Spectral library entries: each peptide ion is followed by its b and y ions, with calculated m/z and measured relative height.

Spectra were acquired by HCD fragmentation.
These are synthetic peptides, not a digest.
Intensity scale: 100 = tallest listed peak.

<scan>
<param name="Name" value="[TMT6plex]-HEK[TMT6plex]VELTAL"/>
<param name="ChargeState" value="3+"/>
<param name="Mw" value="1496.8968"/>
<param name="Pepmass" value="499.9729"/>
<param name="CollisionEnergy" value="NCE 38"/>
<masses>132.102 184.118 203.139 248.639 304.187 367.229 427.268 476.803 496.272 541.324 597.866 648.390 683.908</masses>
<heights>24 1 14 3 1 7 30 26 4 100 36 24 5</heights>
<ion>"y1" "b1++" "y2" "b2++" "y3" "b1" "b3++" "b4++" "b2" "b5++" "b6++" "b7++" "b8++"</ion>
</scan>

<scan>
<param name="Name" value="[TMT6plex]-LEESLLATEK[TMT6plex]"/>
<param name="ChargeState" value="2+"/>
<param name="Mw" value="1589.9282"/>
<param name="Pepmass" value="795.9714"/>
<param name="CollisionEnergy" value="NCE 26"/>
<masses>343.254 376.276 472.297 505.318 601.339 606.366 677.403 688.371 790.487 801.456 903.571 914.540 985.577 990.603 1086.624 1119.646 1215.667 1248.688</masses>
<heights>58 82 60 34 57 62 100 37 70 65 26 77 51 55 24 43 29 48</heights>
<ion>"b1" "y1" "b2" "y2" "b3" "y3" "y4" "b4" "y5" "b5" "y6" "b6" "b7" "y7" "b8" "y8" "b9" "y9"</ion>
</scan>

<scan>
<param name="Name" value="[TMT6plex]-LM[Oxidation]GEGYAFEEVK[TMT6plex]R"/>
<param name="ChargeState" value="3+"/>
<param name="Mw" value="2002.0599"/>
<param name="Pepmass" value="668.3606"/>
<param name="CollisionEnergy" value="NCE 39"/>
<masses>175.119 266.692 316.226 343.254 380.748 445.269 490.290 518.803 532.377 547.311 554.322 631.445 635.853 664.364 676.354 728.885 733.375 757.396 760.488 830.914 889.530 896.439 914.981 967.476 1036.599 1107.636 1327.721</masses>
<heights>100 5 45 84 73 9 11 19 9 4 23 17 10 67 10 10 28 67 16 7 14 15 7 12 16 15 8</heights>
<ion>"y1" "y2++" "y3++" "b1" "y4++" "y5++" "b2" "y6++" "y2" "b3" "y7++" "y3" "y8++" "y9++" "b4" "y10++" "b5" "y11++" "y4" "y12++" "y5" "b6" "b12++" "b7" "y6" "y7" "y9"</ion>
</scan>